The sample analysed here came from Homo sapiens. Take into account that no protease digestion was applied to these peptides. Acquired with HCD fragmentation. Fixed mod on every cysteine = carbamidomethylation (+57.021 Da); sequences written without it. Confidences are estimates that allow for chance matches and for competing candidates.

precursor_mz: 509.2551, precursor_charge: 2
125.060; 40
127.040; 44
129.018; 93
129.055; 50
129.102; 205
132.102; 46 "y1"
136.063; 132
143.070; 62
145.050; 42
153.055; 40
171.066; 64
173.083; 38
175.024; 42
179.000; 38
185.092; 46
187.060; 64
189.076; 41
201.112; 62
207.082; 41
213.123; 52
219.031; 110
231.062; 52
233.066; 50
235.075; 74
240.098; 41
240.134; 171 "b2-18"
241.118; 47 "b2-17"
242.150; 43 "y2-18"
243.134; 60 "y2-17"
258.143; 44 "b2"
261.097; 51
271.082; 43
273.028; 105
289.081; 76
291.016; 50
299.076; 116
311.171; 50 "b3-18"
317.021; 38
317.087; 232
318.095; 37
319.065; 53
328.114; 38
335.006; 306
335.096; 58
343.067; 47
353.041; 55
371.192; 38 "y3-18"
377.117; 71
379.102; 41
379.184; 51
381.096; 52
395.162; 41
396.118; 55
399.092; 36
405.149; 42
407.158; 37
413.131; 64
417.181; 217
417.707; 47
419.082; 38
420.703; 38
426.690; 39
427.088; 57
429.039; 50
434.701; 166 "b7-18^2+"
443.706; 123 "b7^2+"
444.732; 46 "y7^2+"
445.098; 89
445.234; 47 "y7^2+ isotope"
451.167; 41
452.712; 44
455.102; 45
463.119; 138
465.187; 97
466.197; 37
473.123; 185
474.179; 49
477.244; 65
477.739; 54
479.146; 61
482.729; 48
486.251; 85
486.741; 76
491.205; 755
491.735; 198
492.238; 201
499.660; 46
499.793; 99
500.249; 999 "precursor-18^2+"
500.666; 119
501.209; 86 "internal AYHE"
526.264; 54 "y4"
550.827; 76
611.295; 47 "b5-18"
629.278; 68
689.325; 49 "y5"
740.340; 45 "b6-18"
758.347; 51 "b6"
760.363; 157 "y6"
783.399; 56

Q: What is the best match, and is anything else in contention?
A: EKAYHEQL
Confidence in the match: firm, 99%

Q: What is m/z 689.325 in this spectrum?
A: The ion y5 gives the peak at m/z 689.325; it corresponds to the last 5 residues (YHEQL), charge 1+.

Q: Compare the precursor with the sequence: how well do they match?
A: Calc. m/z 509.2536, error +2.9 ppm.

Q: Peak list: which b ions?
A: b2, b6 and b7.

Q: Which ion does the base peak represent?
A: The ion precursor-18^2+ accounts for m/z 500.249: the whole peptide after loss of water.